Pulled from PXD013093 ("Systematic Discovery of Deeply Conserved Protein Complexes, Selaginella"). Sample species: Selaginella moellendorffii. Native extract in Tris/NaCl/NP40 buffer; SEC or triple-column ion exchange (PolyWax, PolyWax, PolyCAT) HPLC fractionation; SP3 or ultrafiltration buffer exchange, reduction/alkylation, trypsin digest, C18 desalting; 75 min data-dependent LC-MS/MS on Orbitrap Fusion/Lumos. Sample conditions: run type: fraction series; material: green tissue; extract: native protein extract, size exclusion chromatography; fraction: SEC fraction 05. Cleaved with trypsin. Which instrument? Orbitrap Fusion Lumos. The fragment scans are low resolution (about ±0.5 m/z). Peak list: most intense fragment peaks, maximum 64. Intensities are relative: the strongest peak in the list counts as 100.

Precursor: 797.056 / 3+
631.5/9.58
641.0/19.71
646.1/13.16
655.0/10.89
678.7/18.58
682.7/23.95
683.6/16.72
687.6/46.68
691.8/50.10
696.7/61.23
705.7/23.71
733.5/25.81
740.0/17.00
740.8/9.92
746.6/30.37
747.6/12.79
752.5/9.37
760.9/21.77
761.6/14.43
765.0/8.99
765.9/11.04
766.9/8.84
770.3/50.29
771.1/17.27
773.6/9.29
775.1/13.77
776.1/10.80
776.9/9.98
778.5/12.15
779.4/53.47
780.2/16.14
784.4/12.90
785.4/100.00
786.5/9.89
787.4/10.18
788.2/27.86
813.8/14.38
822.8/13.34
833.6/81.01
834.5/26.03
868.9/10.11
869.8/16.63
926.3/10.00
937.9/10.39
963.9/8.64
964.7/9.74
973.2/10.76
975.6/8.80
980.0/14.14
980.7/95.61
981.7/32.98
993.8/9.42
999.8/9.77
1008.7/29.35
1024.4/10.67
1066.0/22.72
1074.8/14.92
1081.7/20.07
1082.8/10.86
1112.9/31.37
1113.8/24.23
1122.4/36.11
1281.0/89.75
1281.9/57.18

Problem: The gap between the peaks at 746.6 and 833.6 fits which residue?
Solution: Between the peaks lies a gap of 87.0, matching serine (S), for which the residue mass is 87.0.

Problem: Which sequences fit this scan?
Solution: ETSNPIHLTVDTTFSDDAANIK
Posterior probability: 0.99

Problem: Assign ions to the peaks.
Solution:
m/z 980.7: y9
m/z 833.6: y8
m/z 696.7: b13-H2O 2+
m/z 779.4: b14 2+
m/z 770.3: b14-H2O 2+
m/z 691.8: y19 3+
m/z 1122.4: b21 2+
m/z 981.7: y9 isotope
m/z 746.6: y7
m/z 1008.7: b19 2+
m/z 834.5: y8 isotope
m/z 705.7: b13 2+
m/z 1081.7: y10
m/z 822.8: b15 2+
m/z 747.6: y7 isotope
m/z 655.0: b12 2+
m/z 1082.8: y10 isotope
m/z 973.2: b18 2+
m/z 631.5: y6
m/z 975.6: b9-H2O

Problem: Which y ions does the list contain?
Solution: y6, y7, y8, y9, y10 and y19.

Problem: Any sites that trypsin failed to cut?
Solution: No site was missed.

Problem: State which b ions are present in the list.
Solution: b12, b13, b14, b15, b18, b19 and b21.

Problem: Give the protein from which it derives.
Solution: Eukaryotic translation initiation factor 3 subunit F (SELMODRAFT_127524, D8QX02), residues 112 to 133.